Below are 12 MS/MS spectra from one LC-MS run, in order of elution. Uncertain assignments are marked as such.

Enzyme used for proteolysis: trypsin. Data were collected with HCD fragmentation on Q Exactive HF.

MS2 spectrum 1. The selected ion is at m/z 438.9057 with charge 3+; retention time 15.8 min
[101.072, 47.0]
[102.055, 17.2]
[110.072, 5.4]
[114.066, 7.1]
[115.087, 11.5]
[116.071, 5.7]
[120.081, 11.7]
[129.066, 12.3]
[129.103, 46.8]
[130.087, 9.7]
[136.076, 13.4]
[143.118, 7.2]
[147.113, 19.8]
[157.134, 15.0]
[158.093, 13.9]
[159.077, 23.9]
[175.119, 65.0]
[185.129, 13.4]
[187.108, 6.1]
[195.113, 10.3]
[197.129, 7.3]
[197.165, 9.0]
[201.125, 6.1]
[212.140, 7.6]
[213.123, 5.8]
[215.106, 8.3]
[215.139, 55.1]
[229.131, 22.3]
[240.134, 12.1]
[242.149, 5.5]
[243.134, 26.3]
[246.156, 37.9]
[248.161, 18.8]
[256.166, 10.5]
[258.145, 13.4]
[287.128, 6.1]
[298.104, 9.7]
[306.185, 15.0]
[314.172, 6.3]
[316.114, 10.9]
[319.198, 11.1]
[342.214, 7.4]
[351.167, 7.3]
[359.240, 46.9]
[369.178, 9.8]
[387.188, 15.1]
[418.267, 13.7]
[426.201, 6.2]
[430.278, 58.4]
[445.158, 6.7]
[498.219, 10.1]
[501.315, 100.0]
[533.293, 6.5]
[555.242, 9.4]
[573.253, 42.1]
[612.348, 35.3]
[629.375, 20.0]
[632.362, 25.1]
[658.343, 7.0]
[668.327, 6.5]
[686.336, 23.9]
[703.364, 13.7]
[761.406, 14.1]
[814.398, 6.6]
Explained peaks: 501.315 (y(5)+); 175.119 (y(1)+); 430.278 (y(4)+); 101.072 (imm Q); 359.240 (y(3)+); 573.253 (b(4)+); 246.156 (y(2)+); 612.348 (y(6)-NH3+); 686.336 (b(5)+); 229.131 (y(2)-NH3+); 629.375 (y(6)+); 102.055 (imm E); 387.188 (b(3)+); 157.134 (AL-CO internal); 158.093 (y(1)-NH3+); 185.129 (AL internal); 258.145 (b(2)+); 240.134 (b(2)-H2O+); 316.114 (EE(+57.02) internal); 256.166 (AAL internal); 369.178 (b(3)-H2O+); 298.104 (EE(+57.02)-H2O internal); 555.242 (b(4)-H2O+); 342.214 (y(3)-NH3+); 658.343 (a(5)+); 445.158 (EEE(+57.02) internal); 814.398 (b(6)+); 668.327 (b(5)-H2O+); 287.128 (b(4)++); 242.149 (LQ internal)
Proposed peptide: KEEE(+57.02)LQAALAR
Match probability: 70%
Close rivals: KEE(+57.02)ELQAALAR, probability 5%

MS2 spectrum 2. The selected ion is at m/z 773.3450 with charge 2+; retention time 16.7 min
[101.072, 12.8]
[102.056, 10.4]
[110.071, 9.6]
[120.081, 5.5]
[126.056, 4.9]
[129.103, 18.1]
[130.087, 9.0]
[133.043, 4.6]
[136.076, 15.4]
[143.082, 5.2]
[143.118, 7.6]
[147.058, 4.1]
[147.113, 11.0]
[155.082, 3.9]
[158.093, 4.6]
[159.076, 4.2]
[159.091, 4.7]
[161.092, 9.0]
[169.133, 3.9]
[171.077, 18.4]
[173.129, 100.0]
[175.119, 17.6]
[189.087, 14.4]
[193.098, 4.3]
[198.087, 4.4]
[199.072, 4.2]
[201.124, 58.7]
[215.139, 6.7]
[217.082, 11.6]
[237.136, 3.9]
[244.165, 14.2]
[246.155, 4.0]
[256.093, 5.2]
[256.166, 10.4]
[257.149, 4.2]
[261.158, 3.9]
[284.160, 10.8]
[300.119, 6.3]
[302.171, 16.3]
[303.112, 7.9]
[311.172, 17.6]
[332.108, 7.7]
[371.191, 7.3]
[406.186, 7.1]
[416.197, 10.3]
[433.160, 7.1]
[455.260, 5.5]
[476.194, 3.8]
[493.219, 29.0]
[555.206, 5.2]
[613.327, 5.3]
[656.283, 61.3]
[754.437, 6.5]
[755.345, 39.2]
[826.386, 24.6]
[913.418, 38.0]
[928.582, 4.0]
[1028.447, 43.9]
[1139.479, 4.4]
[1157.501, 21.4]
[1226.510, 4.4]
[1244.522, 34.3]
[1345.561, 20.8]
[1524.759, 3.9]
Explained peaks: 173.129 (a(2)+); 656.283 (y(5)+); 201.124 (b(2)+); 1028.447 (y(9)+); 755.345 (y(6)+); 913.418 (y(8)+); 1244.522 (y(11)+); 493.219 (y(4)+); 826.386 (y(7)+); 1157.501 (y(10)+); 1345.561 (y(12)+); 171.077 (TS-H2O internal); 175.119 (y(1)+); 302.171 (b(3)+); 136.076 (imm Y); 189.087 (TS internal); 217.082 (SE internal); 284.160 (b(3)-H2O+); 102.056 (imm E); 161.092 (TS-CO internal); 332.108 (SED internal); 371.191 (b(4)-H2O+); 406.186 (y(3)+); 215.139 (LT internal); 158.093 (y(1)-NH3+); 133.043 (imm C(cam)); 1139.479 (y(10)-H2O+); 1226.510 (y(11)-H2O+); 199.072 (SE-H2O internal); 159.076 (SA internal); 246.155 (y(2)+); 476.194 (y(4)-NH3+)
Proposed peptide: SLTSEDSAVYSC(+57.02)AR
Match probability: 75%

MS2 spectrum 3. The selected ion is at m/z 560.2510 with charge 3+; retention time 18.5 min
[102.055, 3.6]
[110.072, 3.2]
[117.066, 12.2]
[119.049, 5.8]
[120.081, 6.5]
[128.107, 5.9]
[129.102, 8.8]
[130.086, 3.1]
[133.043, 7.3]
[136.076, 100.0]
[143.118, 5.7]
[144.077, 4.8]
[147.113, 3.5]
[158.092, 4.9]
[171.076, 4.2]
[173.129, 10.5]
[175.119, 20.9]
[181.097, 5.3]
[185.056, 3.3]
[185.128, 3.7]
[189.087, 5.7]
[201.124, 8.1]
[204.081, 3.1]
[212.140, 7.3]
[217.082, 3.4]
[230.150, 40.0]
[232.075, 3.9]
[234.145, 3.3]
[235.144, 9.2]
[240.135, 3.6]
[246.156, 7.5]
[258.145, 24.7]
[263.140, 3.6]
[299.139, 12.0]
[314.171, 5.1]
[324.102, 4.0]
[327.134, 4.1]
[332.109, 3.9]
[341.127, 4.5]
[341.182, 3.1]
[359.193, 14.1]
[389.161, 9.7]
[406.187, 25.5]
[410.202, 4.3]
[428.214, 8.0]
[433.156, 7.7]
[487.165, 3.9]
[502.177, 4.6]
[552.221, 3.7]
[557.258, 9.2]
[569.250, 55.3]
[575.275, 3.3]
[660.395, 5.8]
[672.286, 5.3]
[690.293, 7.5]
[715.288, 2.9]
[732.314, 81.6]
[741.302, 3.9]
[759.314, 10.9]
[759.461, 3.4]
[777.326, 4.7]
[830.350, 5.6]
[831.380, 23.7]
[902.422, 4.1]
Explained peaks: 136.076 (imm Y); 732.314 (y(5)+); 569.250 (y(4)+); 230.150 (a(2)+); 406.187 (y(3)+); 258.145 (b(2)+); 831.380 (y(6)+); 175.119 (y(1)+); 359.193 (b(3)+); 117.066 (a(1)+); 299.139 (YY-CO internal); 759.314 (b(7)-H2O+); 389.161 (y(3)-NH3+); 557.258 (b(5)-H2O+); 235.144 (VY-CO internal); 428.214 (b(4)-H2O+); 433.156 (TSED internal); 246.156 (y(2)+); 690.293 (b(6)+); 133.043 (imm C(cam)); 189.087 (TS internal); 830.350 (b(8)-H2O+); 672.286 (b(6)-H2O+); 158.092 (y(1)-NH3+); 777.326 (b(7)+); 171.076 (TS-H2O internal); 327.134 (YY internal); 902.422 (y(7)+); 324.102 (YC(+57.02) internal); 487.165 (YYC(+57.02) internal); 232.075 (C(+57.02)A internal); 332.109 (SED internal); 552.221 (y(4)-NH3+); 263.140 (VY internal); 240.135 (b(2)-H2O+); 102.055 (imm E); 217.082 (SE internal); 204.081 (C(+57.02)A-CO internal); 341.182 (b(3)-H2O+); 715.288 (y(5)-NH3+)
Proposed peptide: (+57.02)-SLTSEDSAVYYC(+57.02)AR
Match probability: 70%

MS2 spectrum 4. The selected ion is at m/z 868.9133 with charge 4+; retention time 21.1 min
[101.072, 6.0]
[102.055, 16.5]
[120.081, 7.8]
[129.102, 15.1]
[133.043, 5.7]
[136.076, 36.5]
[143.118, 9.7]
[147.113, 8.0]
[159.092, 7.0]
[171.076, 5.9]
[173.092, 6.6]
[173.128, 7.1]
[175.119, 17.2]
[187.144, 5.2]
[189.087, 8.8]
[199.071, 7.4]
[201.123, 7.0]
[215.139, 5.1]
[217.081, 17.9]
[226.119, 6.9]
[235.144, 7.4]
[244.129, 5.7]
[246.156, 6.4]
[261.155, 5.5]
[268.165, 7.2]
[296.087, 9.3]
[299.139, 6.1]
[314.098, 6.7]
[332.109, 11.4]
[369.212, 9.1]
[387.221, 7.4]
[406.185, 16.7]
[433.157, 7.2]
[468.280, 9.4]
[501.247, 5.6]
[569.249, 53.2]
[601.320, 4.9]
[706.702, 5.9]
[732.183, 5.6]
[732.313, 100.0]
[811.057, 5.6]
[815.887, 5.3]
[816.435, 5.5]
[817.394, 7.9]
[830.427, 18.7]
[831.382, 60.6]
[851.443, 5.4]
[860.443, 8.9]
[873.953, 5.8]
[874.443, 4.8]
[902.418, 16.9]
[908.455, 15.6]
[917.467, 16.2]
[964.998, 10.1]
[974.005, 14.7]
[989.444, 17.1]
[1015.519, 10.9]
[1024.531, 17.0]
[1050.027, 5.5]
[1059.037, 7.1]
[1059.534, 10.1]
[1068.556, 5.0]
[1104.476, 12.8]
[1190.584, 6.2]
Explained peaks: none made
Proposed peptide: no peptide assigned

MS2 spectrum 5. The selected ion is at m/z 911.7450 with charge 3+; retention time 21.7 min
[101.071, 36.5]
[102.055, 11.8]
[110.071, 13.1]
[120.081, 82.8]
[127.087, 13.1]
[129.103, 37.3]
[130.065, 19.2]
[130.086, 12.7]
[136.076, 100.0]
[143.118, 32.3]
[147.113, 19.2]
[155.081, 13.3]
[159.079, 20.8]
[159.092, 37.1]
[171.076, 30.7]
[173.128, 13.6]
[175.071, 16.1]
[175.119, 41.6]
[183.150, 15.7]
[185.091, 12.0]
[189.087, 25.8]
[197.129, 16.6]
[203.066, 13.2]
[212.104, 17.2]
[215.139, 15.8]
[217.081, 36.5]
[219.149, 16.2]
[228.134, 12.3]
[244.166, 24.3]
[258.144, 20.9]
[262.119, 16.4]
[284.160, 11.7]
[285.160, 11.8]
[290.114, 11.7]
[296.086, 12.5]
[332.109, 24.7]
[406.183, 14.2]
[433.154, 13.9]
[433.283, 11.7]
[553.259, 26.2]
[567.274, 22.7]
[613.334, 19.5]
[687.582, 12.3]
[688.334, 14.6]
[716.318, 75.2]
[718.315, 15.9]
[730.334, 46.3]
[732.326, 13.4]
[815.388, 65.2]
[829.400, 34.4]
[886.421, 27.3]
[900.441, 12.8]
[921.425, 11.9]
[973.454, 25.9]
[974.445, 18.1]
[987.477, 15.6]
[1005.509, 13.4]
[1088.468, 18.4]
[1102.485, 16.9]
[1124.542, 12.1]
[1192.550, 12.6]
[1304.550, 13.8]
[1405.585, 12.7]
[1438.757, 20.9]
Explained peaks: 136.076 (imm Y); 120.081 (imm F); 716.318 (y(5)+); 815.388 (y(6)+); 175.119 (y(1)+); 886.421 (y(7)+); 553.259 (y(4)+); 973.454 (y(8)+); 332.109 (SED internal); 258.144 (SAV internal); 1088.468 (y(9)+); 175.071 (b(2)+); 406.183 (y(3)+); 433.154 (TSED internal); 1304.550 (y(11)+); 1405.585 (y(12)+); 102.055 (imm E)
Proposed peptide: SSSTAYMELRSLTSEDSAVYFC(+57.02)AR isolated at M+2
Match probability: 90%

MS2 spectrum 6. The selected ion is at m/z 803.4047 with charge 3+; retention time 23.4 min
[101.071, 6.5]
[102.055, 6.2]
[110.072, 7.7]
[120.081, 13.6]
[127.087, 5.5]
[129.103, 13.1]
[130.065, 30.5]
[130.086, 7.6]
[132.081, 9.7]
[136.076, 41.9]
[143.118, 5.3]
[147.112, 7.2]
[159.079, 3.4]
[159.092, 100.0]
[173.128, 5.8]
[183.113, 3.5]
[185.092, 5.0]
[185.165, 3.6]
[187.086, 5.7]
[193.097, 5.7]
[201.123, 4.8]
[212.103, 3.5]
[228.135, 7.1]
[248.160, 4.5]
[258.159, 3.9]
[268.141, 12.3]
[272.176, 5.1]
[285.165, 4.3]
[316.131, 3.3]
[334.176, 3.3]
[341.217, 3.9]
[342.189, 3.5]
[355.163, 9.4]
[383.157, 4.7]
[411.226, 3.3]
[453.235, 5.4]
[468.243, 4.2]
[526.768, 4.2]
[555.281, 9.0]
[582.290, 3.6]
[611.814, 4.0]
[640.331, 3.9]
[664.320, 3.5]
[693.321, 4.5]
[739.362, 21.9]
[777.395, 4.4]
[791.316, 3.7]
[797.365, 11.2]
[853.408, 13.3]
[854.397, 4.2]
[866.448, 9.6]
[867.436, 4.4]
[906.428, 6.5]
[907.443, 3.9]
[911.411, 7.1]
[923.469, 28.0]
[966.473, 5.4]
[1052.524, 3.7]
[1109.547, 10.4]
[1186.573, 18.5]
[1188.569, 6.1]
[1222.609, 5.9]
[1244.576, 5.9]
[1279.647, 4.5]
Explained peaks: none made
Proposed peptide: not identified

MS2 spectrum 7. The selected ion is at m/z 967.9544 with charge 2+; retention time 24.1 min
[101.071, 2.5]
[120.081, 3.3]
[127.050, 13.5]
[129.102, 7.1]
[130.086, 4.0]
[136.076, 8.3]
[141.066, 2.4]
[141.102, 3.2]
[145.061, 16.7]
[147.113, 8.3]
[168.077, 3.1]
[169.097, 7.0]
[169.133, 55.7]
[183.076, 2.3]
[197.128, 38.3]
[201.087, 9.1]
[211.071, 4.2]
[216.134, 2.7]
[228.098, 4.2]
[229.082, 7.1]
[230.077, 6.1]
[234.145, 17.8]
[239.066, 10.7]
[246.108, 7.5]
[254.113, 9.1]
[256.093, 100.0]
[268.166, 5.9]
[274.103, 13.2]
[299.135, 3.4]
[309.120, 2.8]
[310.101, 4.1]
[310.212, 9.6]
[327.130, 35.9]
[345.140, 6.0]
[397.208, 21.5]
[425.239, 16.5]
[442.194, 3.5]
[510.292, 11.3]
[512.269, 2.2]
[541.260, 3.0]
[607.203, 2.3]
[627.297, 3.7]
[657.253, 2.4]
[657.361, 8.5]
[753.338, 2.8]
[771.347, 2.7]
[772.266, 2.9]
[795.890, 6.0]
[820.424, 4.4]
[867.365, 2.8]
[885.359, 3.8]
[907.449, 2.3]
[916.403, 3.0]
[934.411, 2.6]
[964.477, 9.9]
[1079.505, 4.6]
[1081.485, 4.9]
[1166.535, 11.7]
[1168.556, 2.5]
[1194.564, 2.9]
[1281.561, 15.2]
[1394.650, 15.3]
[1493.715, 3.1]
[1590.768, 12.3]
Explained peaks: 256.093 (b(2)-H2O+); 169.133 (PV-CO internal); 197.128 (PV internal); 327.130 (b(3)-H2O+); 397.208 (y(3)+); 234.145 (y(2)+); 145.061 (a(1)+); 425.239 (PVLD internal); 1394.650 (y(12)+); 1281.561 (y(11)+); 274.103 (b(2)+); 1590.768 (y(14)+); 1166.535 (y(10)+); 510.292 (y(4)+); 964.477 (y(8)+); 310.212 (PVL internal); 657.361 (y(5)+); 147.113 (y(1)+); 136.076 (imm Y); 246.108 (a(2)+); 129.102 (y(1)-H2O+); 169.097 (AP internal); 345.140 (b(3)+); 795.890 (y(14)++); 268.166 (APV internal); 1079.505 (y(9)+); 820.424 (y(6)+); 130.086 (y(1)-NH3+); 627.297 (PVLDSD internal); 442.194 (b(4)+); 120.081 (imm F); 141.102 (AP-CO internal); 1493.715 (y(13)+); 541.260 (b(5)+); 216.134 (y(2)-H2O+); 907.449 (y(7)+); 512.269 (PVLDS internal)
Proposed peptide: (+57.02)-DTAPVLDSDGSYFIYSK
Match probability: 55%
Close rivals: D(+57.02)TAPVLDSDGSYFIYSK, probability 15%

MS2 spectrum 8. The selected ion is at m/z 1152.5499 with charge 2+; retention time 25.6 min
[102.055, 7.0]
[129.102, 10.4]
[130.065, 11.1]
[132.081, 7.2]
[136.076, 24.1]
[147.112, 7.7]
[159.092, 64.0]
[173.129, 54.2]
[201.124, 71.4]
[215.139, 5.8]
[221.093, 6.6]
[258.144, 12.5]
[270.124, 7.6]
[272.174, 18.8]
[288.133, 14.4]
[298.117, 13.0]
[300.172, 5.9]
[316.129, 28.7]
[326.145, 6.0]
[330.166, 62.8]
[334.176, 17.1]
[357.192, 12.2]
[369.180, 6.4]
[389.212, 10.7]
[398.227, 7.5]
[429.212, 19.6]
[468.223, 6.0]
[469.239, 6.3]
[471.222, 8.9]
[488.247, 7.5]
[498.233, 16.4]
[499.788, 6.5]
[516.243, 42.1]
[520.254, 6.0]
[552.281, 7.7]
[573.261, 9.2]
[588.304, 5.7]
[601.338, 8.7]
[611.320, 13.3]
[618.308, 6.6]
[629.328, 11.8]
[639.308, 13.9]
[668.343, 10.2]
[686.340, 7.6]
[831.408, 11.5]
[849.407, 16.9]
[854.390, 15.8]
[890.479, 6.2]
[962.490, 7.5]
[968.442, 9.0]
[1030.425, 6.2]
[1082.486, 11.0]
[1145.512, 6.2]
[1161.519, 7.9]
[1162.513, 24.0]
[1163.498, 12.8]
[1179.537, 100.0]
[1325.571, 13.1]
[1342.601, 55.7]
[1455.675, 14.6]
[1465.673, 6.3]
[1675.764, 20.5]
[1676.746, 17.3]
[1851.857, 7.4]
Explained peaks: 1179.537 (y(11)+); 201.124 (b(2)+); 159.092 (imm W); 330.166 (b(3)+); 1342.601 (y(12)+); 173.129 (a(2)+); 516.243 (b(4)+); 316.129 (EW internal); 136.076 (imm Y); 1162.513 (y(11)-NH3+); 1675.764 (y(15)+); 429.212 (LEW internal); 272.174 (WI-CO internal); 334.176 (IGY internal); 849.407 (b(7)+); 498.233 (b(4)-H2O+); 854.390 (y(8)+); 1455.675 (y(13)+); 288.133 (EW-CO internal); 639.308 (y(5)+); 611.320 (b(5)-H2O+); 1325.571 (y(12)-NH3+); 298.117 (EW-H2O internal); 258.144 (y(2)-NH3+); 357.192 (WIG internal); 629.328 (b(5)+); 831.408 (b(7)-H2O+); 1082.486 (y(10)+); 389.212 (y(3)+); 129.102 (y(1)-H2O+); 668.343 (b(6)-H2O+); 968.442 (y(9)+); 1161.519 (y(11)-H2O+); 552.281 (y(4)+); 147.112 (y(1)+); 686.340 (b(6)+); 962.490 (b(8)+); 488.247 (a(4)+); 102.055 (imm E); 221.093 (GY internal); 520.254 (WIGY internal); 326.145 (PNN internal); 300.172 (WI internal)
Proposed peptide: SLEWIGYIYPNNGGTSYNQK
Match probability: 75%

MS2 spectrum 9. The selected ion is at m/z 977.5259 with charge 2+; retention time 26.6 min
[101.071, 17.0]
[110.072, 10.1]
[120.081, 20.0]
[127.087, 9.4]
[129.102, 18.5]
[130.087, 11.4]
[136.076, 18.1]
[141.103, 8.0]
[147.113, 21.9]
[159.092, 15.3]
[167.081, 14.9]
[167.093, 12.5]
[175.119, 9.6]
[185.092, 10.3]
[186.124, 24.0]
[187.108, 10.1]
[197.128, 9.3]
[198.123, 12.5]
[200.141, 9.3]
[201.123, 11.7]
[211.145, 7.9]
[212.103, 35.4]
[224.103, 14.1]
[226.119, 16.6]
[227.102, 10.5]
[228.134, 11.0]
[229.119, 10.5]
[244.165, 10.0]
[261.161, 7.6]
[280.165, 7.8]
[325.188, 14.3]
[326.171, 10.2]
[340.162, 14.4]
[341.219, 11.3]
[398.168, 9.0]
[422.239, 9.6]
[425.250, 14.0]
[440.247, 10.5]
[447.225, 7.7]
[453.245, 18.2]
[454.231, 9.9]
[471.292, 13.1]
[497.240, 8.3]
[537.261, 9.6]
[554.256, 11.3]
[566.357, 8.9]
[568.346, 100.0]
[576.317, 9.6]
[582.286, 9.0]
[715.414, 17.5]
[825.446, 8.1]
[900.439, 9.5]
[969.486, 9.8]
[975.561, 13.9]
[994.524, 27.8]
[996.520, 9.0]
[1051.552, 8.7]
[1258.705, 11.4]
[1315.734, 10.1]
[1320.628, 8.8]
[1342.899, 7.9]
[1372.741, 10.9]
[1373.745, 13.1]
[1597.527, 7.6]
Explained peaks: 568.346 (y(5)+); 212.103 (GGP internal); 147.113 (y(1)+); 120.081 (imm F); 129.102 (y(1)-H2O+); 453.245 (b(4)+); 715.414 (y(6)+); 101.071 (a(1)+); 226.119 (b(2)+); 340.162 (b(3)+); 325.188 (PNL internal); 425.250 (a(4)+); 975.561 (y(8)+); 471.292 (y(4)+); 198.123 (a(2)+); 130.087 (y(1)-NH3+); 1258.705 (y(11)+); 1315.734 (y(12)+); 454.231 (PNLE internal); 422.239 (PPNI internal); 582.286 (b(5)+)
Proposed peptide: (+57.02)-APNLEGGPSVFIFPPNIK
Match probability: 70%

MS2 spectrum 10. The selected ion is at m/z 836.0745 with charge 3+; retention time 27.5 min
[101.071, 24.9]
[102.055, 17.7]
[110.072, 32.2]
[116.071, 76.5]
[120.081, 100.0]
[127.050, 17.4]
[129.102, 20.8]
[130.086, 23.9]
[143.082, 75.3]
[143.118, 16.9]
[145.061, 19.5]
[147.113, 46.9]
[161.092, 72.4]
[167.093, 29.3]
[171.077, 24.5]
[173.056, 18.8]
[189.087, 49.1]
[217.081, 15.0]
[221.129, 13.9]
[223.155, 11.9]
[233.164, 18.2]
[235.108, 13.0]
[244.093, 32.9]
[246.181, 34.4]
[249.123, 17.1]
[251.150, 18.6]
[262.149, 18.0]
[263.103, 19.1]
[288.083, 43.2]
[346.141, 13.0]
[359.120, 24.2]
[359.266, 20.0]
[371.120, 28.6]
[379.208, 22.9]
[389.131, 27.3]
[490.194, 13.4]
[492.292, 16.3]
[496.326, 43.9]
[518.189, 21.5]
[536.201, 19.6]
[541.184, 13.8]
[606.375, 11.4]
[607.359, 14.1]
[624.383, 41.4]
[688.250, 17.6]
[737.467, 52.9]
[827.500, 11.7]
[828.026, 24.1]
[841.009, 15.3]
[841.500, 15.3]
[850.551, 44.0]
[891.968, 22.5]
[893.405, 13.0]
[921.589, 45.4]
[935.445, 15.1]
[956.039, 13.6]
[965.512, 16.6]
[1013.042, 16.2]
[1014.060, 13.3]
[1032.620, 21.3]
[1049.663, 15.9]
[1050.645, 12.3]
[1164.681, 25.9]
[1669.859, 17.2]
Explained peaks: 120.081 (imm F); 161.092 (a(2)+); 737.467 (y(6)+); 189.087 (b(2)+); 147.113 (y(1)+); 921.589 (y(8)+); 850.551 (y(7)+); 496.326 (y(4)+); 288.083 (N(+0.98)GD internal); 624.383 (y(5)+); 246.181 (y(2)+); 244.093 (DQ internal); 110.072 (imm H); 389.131 (TN(+0.98)GD internal); 1164.681 (y(10)+); 101.071 (imm Q); 171.077 (b(2)-H2O+); 359.120 (GGED internal); 130.086 (y(1)-NH3+); 379.208 (LQH internal); 891.968 (y(16)++); 1032.620 (y(9)-NH3+); 129.102 (y(1)-H2O+); 359.266 (y(3)+); 145.061 (N(+0.98)G-CO internal); 263.103 (DF internal); 173.056 (N(+0.98)G internal); 251.150 (HI internal); 102.055 (imm E); 1669.859 (y(15)+); 249.123 (TF internal); 965.512 (y(17)++); 492.292 (LLQH internal); 217.081 (TN(+0.98) internal); 607.359 (y(5)-NH3+); 221.129 (TF-CO internal); 235.108 (DF-CO internal); 223.155 (HI-CO internal)
Proposed peptide: STN(+0.98)GDTFLGGEDFDQALLQHIVK
Match probability: 95%

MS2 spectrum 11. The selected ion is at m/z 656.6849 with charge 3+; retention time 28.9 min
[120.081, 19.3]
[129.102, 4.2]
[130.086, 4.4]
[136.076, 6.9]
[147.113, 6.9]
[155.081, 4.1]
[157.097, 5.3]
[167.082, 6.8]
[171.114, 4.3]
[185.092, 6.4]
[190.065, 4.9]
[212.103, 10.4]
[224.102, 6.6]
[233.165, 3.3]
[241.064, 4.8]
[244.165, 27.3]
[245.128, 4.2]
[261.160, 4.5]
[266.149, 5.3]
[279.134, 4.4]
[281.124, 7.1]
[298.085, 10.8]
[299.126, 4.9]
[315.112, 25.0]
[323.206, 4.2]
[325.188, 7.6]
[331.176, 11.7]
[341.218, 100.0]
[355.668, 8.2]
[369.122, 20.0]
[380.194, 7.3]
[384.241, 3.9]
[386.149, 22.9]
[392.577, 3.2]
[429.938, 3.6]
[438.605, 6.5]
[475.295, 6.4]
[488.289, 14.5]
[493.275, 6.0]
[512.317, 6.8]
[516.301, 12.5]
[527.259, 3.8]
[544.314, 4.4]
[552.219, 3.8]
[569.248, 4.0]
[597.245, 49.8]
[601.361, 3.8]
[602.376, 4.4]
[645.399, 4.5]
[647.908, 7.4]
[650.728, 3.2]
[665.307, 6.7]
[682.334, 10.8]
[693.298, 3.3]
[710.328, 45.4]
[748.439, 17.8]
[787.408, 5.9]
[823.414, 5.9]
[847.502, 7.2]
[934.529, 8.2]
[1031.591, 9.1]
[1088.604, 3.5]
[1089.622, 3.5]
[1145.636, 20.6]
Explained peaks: 341.218 (y(3)+); 597.245 (b(5)+); 710.328 (b(6)+); 244.165 (y(2)+); 315.112 (b(2)+); 386.149 (b(3)+); 1145.636 (y(11)+); 120.081 (imm F); 748.439 (y(6)+); 488.289 (y(4)+); 516.301 (y(9)++); 682.334 (a(6)+); 212.103 (PN internal); 1031.591 (y(9)+); 325.188 (PNL internal); 380.194 (PAPN internal); 847.502 (y(7)+); 147.113 (y(1)+); 167.082 (PS-H2O internal); 185.092 (PS internal); 493.275 (PAPNL internal); 823.414 (b(7)+); 157.097 (PS-CO internal); 266.149 (PAP internal); 190.065 (a(1)+); 261.160 (FI internal); 130.086 (y(1)-NH3+); 544.314 (PSVFI internal); 171.114 (y(3)++); 245.128 (FP internal); 129.102 (y(1)-H2O+); 323.206 (y(3)-H2O+); 155.081 (GP internal); 569.248 (a(5)+); 1088.604 (y(10)+); 233.165 (FI-CO internal); 693.298 (b(6)-NH3+)
Proposed peptide: (+57.02)-C(+57.02)PAPNLLGGPSVFIFPPK
Match probability: 70%

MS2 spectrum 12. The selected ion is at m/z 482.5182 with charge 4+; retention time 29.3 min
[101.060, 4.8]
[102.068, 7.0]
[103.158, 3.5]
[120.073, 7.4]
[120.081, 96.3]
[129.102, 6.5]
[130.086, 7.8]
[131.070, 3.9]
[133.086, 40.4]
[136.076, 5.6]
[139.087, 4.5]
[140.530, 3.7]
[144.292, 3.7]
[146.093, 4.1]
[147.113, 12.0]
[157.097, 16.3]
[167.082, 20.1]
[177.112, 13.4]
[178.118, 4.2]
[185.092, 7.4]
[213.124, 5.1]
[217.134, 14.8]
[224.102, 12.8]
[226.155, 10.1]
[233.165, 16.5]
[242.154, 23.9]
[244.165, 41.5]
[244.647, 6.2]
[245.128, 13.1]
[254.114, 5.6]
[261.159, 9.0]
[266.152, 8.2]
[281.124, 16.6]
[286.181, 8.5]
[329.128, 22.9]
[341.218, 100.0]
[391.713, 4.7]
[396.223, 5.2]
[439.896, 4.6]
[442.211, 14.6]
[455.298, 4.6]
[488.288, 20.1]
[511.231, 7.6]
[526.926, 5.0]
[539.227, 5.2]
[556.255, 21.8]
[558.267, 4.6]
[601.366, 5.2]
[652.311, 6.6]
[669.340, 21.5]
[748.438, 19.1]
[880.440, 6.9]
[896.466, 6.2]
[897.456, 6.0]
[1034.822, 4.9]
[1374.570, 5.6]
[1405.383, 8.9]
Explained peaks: 341.218 (y(3)+); 120.081 (imm F); 244.165 (y(2)+); 329.128 (b(3)+); 556.255 (b(5)+); 669.340 (b(6)+); 167.082 (PS-H2O internal); 488.288 (y(4)+); 748.438 (y(6)+); 233.165 (FI-CO internal); 157.097 (PS-CO internal); 217.134 (FP-CO internal); 442.211 (b(4)+); 245.128 (FP internal); 147.113 (y(1)+); 226.155 (y(2)-H2O+); 261.159 (FI internal); 130.086 (y(1)-NH3+); 185.092 (PS internal); 652.311 (b(6)-NH3+); 129.102 (y(1)-H2O+); 896.466 (b(9)+); 244.647 (y(4)++); 539.227 (b(5)-NH3+); 601.366 (y(5)+); 396.223 (PALN internal)
Proposed peptide: C(+57.02)PALNLLGGPSVFIFPPK
Match probability: 75%